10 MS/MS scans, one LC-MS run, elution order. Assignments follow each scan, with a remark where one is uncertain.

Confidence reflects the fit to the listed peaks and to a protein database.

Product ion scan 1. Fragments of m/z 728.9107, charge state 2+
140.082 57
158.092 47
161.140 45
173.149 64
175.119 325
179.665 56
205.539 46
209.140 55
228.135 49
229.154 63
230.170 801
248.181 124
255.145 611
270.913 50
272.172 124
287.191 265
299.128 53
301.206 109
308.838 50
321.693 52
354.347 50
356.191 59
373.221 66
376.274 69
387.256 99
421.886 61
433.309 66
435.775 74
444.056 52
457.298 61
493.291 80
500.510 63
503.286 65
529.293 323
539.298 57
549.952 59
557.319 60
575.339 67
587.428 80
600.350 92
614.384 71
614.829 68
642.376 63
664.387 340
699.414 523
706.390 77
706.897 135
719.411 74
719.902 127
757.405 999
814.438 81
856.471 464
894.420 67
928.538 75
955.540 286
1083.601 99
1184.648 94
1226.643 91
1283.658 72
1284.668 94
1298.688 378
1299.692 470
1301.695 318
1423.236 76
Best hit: [TMT6plex]-GQNLDVVQTPR as its M+1 isotope [near certain, 99%]
Formula: C59[13C]4H107N18[15N]O20 | Theoretical neutral mass: 1454.8044 Da | Bond coverage: 9 of 10 | Taxon: Homo sapiens | Observed mass: 1455.807 Da (M+1 peak)
Ions assigned: y1-17 158.092, y1 175.119, int NL 228.135, cleaved tag 230.170, y2-17 255.145, y2 272.172, b1 287.191, y3-17 356.191, y3 373.221, a2 387.256, b3 529.293, y5 600.350, a4 614.384, b4 642.376, y6 699.414, precursor-17^2 719.902, b5 757.405, y7 814.438, b6 856.471, b7 955.540, b8 1083.601, b9 1184.648

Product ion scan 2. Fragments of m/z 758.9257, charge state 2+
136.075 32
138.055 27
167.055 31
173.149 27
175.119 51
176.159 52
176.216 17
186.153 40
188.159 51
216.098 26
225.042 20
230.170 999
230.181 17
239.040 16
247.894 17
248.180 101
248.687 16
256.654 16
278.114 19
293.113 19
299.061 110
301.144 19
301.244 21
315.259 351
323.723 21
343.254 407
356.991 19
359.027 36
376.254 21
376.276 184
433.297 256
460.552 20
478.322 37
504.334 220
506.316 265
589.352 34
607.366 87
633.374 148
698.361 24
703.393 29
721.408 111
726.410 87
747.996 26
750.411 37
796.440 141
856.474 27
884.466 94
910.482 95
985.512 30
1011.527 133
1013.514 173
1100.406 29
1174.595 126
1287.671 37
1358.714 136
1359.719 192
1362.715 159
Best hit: [TMT6plex]-IYTNYEAGK[TMT6plex] [near certain, 99%]
Formula: C64[13C]8H111N13[15N]2O20 | Theoretical neutral mass: 1515.8339 Da | Bond coverage: 8 of 8 | Taxon: Homo sapiens | Observed mass: 1515.837 Da
Ions assigned: imm(Y) 136.075, int TN 216.098, cleaved tag 230.170, int NY 278.114, int YE 293.113, a1 315.259, b1 343.254, y1 376.276, y2 433.297, a2 478.322, y3 504.334, b2 506.316, b3-18 589.352, b3 607.366, y4 633.374, b4-18 703.393, b4 721.408, precursor-17^2 750.411, y5 796.440, a5 856.474, b5 884.466, y6 910.482, a6 985.512, y7 1011.527, b6 1013.514, y8 1174.595

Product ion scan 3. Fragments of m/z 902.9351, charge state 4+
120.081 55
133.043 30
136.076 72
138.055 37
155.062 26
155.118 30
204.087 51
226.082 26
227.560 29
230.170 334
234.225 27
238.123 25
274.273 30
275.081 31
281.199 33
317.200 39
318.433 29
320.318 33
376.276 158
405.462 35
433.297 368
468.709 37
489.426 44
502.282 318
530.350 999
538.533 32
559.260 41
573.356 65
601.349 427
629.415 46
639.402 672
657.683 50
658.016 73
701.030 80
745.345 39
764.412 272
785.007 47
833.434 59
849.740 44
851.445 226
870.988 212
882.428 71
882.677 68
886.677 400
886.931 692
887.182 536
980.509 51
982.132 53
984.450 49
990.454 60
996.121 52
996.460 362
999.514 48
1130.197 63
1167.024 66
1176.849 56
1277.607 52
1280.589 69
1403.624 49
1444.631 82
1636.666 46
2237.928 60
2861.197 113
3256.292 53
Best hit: [TMT6plex]-SGQVYSFGC[Carbamidomethyl]NDEGALGRDTSVEGSEM[Oxidation]VPGK[TMT6plex] as its M+1 isotope [very likely, 90%]
Formula: C145[13C]8H241N39[15N]2O55S2 | Theoretical neutral mass: 3606.6972 Da | Bond coverage: 10 of 29 | Taxon: Homo sapiens | Observed mass: 3607.711 Da (M+1 peak)
Ions assigned: imm(F) 120.081, imm(C(cam)) 133.043, imm(Y) 136.076, cleaved tag 230.170, b1 317.200, y1 376.276, y2 433.297, b3 502.282, y3 530.350, a4 573.356, b4 601.349, y4 629.415, b5 764.412, b6-18 833.434, b6 851.445, precursor-64^4 886.677, precursor-64^4+i 886.931, precursor-64^4+2i 887.182, b7-18 980.509, b11 1444.631

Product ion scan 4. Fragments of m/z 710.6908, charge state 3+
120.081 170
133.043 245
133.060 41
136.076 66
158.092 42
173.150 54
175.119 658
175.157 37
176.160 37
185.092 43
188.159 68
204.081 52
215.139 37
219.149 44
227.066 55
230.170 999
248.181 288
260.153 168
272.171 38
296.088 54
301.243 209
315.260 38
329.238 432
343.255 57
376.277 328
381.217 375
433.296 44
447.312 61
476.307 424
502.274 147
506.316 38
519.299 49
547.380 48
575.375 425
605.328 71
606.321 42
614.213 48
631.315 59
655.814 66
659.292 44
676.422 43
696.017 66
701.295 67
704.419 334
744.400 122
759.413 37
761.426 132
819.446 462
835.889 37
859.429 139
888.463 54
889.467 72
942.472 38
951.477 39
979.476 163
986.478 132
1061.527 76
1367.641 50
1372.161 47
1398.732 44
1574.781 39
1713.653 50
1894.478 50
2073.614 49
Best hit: [TMT6plex]-VFVEDC[Carbamidomethyl]ATTDLESTRR as its M+2 isotope [near certain, 99%]
Formula: C86[13C]4H147N24[15N]O32S | Theoretical neutral mass: 2127.0469 Da | Bond coverage: 9 of 15 | Taxon: Homo sapiens | Observed mass: 2129.051 Da (M+2 peak)
Ions assigned: imm(F) 120.081, imm(C(cam)) 133.043, y1-17 158.092, y1 175.119, cleaved tag 230.170, y4^2 260.153, a1 301.243, b1 329.238, y6^2 381.217, b2 476.307, y4-17 502.274, y4 519.299, a3 547.380, b3 575.375, y5-17 631.315, a4 676.422, b4 704.419, y6-17 744.400, y6 761.426, b5 819.446, y7-17 859.429, a6 951.477, b6 979.476, y9-17 1061.527, b10 1367.641

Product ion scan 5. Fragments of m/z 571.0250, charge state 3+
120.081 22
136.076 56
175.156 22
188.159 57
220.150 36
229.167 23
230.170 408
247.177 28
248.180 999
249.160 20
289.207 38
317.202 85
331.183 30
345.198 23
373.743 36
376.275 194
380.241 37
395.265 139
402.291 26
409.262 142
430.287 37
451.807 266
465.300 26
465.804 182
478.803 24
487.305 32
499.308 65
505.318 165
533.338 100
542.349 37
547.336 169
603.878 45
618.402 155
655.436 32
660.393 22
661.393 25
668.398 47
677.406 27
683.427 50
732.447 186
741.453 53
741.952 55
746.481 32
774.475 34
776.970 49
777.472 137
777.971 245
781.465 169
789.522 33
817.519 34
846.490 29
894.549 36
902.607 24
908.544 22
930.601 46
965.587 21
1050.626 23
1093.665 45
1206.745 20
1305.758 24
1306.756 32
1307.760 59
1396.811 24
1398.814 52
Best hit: [TMT6plex]-GFLVIGYLLEK[TMT6plex] as its M+1 isotope [likely, 80%]
Observed mass: 1710.053 Da (M+1 peak)
Ions assigned: imm(F) 120.081, imm(Y) 136.076, cleaved tag 230.170, y1 376.275, y2-18 487.305, y2 505.318, y3 618.402, y5 894.549

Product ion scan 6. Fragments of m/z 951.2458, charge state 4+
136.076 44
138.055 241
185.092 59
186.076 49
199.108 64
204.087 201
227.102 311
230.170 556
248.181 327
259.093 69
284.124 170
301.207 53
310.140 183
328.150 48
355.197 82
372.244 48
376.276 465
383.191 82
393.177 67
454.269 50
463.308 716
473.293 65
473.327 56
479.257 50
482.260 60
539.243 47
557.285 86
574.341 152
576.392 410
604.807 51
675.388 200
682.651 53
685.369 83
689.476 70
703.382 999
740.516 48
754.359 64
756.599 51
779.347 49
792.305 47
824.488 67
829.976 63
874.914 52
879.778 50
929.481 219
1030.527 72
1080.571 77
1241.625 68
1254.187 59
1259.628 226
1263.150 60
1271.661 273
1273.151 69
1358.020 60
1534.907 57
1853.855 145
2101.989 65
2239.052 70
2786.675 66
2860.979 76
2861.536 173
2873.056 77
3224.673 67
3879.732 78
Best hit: [TMT6plex]-AATTEPETTQPEGVVVNGREEEQTAEEILSK[TMT6plex] as its M+1 isotope [very likely, 90%]
Formula: C155[13C]8H268N40[15N]2O61 | Theoretical neutral mass: 3799.9369 Da | Bond coverage: 13 of 30 | Taxon: Homo sapiens | Observed mass: 3800.954 Da (M+1 peak)
Ions assigned: int EP-28 199.108, int EP 227.102, cleaved tag 230.170, int EE 259.093, int PEG 284.124, b1 301.207, int TEP-18 310.140, int TEP 328.150, b2 372.244, y1 376.276, int PEGV 383.191, y2 463.308, b3 473.293, int PEGVV 482.260, b4 574.341, y3 576.392, a5 675.388, b5-18 685.369, y4 689.476, b5 703.382, b7 929.481, b8 1030.527, y17^2 1080.571, b10-18 1241.625, b10 1259.628, y21-17^2 1263.150, y21^2 1271.661

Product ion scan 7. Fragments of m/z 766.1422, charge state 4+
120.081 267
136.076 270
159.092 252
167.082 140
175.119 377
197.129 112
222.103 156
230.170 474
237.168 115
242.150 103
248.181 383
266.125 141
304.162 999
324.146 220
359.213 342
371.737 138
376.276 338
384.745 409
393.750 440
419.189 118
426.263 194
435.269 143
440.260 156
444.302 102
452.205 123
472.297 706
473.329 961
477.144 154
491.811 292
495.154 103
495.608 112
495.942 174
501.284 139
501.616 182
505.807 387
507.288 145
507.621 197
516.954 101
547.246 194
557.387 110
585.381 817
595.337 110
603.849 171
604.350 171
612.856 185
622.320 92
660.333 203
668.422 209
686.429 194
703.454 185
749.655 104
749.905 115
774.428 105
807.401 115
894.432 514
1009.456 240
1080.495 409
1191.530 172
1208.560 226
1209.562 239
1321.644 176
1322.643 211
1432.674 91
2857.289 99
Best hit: [TMT6plex]-ELLTM[Oxidation]QLVDWHQLQADSFIQDER as its M+1 isotope [very likely, 95%]
Formula: C132[13C]4H211N34[15N]O43S | Theoretical neutral mass: 3059.5225 Da | Bond coverage: 15 of 22 | Taxon: Homo sapiens | Observed mass: 3060.540 Da (M+1 peak)
Ions assigned: imm(F) 120.081, imm(W) 159.092, y1 175.119, cleaved tag 230.170, int QL 242.150, int HQ 266.125, y2 304.162, int WH 324.146, b1 359.213, y3 419.189, a2 444.302, int WHQ 452.205, b2 472.297, y4 547.246, a3 557.387, b3 585.381, y5 660.333, b4-18 668.422, b4 686.429, y6 807.401, y7 894.432, y8 1009.456, y9 1080.495, y10-17 1191.530, y10 1208.560, y10+i 1209.562, y11 1321.644, y11+i 1322.643, y12-17 1432.674

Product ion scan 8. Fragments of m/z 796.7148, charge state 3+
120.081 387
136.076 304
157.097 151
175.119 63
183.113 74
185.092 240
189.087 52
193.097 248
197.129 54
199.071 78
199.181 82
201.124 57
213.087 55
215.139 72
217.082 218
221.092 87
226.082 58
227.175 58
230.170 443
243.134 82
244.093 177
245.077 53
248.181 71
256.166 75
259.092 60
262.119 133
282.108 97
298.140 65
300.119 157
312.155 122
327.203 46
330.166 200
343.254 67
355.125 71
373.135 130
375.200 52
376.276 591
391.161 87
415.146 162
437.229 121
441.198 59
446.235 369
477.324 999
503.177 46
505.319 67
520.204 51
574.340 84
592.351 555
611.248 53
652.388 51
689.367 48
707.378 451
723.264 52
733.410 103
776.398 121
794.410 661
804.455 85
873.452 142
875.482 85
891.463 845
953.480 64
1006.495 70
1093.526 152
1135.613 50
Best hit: GYFNEELSEILSDPSDDTK[TMT6plex] [near certain, 99%]
Formula: C101[13C]4H159N22[15N]O40 | Theoretical neutral mass: 2387.1219 Da | Bond coverage: 10 of 18 | Taxon: Homo sapiens | Observed mass: 2387.123 Da
Ions assigned: imm(F) 120.081, imm(Y) 136.076, int PS-28 157.097, int LS-18 183.113, int PS 185.092, int SE-28 189.087, a2 193.097, int SE-18 199.071, int IL-28 199.181, int LS 201.124, int DP 213.087, int EL-28 215.139, int SE 217.082, b2 221.092, int NE-18 226.082, int IL 227.175, cleaved tag 230.170, int EL 243.134, int NE 244.093, int EE 259.092, int FN 262.119, int SDP-18 282.108, int SDP 300.119, int ELS-18 312.155, int ELS 330.166, int NEE-18 355.125, int NEE 373.135, y1 376.276, int FNE 391.161, int DPSD 415.146, y6-18^2 437.229, y6^2 446.235, y2 477.324, int FNEE 520.204, y3-18 574.340, y3 592.351, b5 611.248, y4-18 689.367, y4 707.378, b6-17 723.264, y5-18 776.398, y5 794.410, y6-18 873.452, y6 891.463, y7 1006.495, y8 1093.526

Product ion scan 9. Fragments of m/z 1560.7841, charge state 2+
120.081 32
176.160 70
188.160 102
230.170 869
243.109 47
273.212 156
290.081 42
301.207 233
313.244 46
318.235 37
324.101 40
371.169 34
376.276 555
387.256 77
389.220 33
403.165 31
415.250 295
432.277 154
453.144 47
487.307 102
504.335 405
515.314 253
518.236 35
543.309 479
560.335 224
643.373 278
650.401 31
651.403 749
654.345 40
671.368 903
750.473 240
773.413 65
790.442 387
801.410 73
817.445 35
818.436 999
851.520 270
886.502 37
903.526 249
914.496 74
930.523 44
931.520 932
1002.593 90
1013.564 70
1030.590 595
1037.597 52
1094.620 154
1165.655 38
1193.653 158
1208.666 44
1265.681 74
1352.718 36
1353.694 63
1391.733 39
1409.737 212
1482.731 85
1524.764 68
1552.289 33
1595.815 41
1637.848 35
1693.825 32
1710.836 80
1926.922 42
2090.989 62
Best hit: [TMT6plex]-ANQQFLVYC[Carbamidomethyl]EIDGSGNGWTVFQK[TMT6plex] as its M+1 isotope [near certain, 99%]
Formula: C135[13C]8H213N33[15N]2O41S | Theoretical neutral mass: 3118.5588 Da | Bond coverage: 22 of 22 | Taxon: Homo sapiens | Observed mass: 3119.554 Da (M+1 peak)
Ions assigned: imm(F) 120.081, cleaved tag 230.170, int NQ 243.109, a1 273.212, int C[Carbamidomethyl]E 290.081, b1 301.207, int YC[Carbamidomethyl] 324.101, int NQQ 371.169, y1 376.276, a2 387.256, int QFL 389.220, int C[Carbamidomethyl]EI 403.165, b2 415.250, int YC[Carbamidomethyl]E 453.144, y2-17 487.307, y2 504.335, a3 515.314, int NQQF 518.236, b3 543.309, a4 643.373, y3 651.403, b4-17 654.345, b4 671.368, y4 750.473, a5 790.442, b5-17 801.410, b5 818.436, y5 851.520, a6 903.526, b6-17 914.496, b6 931.520, a7 1002.593, b7-17 1013.564, b7 1030.590, y6 1037.597, y7 1094.620, a8 1165.655, b8 1193.653, y8 1208.666, y9 1265.681, y10 1352.718, b9 1353.694, y11-18 1391.733, y11 1409.737, b10 1482.731, y12 1524.764, b11 1595.815, y13 1637.848, b12-17 1693.825, b12 1710.836, y15 1926.922

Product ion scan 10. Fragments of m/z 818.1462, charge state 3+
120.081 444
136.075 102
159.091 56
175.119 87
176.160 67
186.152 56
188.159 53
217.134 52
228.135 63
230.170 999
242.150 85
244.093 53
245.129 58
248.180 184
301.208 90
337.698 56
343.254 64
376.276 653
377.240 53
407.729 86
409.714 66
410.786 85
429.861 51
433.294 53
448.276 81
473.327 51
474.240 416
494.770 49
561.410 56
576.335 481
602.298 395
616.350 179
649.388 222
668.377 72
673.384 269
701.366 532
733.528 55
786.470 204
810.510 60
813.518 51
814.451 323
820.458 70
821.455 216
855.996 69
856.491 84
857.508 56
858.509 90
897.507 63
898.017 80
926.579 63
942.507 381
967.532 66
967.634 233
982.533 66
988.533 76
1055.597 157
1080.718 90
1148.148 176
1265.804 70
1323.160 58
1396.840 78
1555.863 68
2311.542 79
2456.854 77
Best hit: [TMT6plex]-EDQVIQLMNAIFSK[TMT6plex]K[TMT6plex] as its M+1 isotope [near certain, 99%]
Formula: C102[13C]12H190N23[15N]3O30S | Theoretical neutral mass: 2450.4176 Da | Bond coverage: 12 of 14 | Taxon: Homo sapiens | Observed mass: 2451.417 Da (M+1 peak)
Ions assigned: imm(F) 120.081, int QV 228.135, cleaved tag 230.170, int IQ 242.150, int DQ 244.093, y1 376.276, y3^2 410.786, b2 474.240, b3 602.298, b4 701.366, y2 733.528, b5 814.451, b6 942.507, y4 967.634, b7 1055.597, y5 1080.718, y7 1265.804, y8 1396.840

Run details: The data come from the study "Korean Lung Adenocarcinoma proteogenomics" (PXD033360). The sample was taken from Homo sapiens. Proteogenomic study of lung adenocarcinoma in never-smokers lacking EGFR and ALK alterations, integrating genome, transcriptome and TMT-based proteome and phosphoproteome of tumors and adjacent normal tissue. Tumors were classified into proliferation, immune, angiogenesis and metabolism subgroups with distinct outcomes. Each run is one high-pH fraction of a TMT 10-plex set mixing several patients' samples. Sample conditions: material: lung tissue; clinical group: never-smoker lung adenocarcinoma without EGFR or ALK alteration; extract: tryptic peptides, high-pH reversed-phase fraction, global proteome; fraction: 6. Digested with trypsin. Instrument and fragmentation method: Q Exactive, HCD.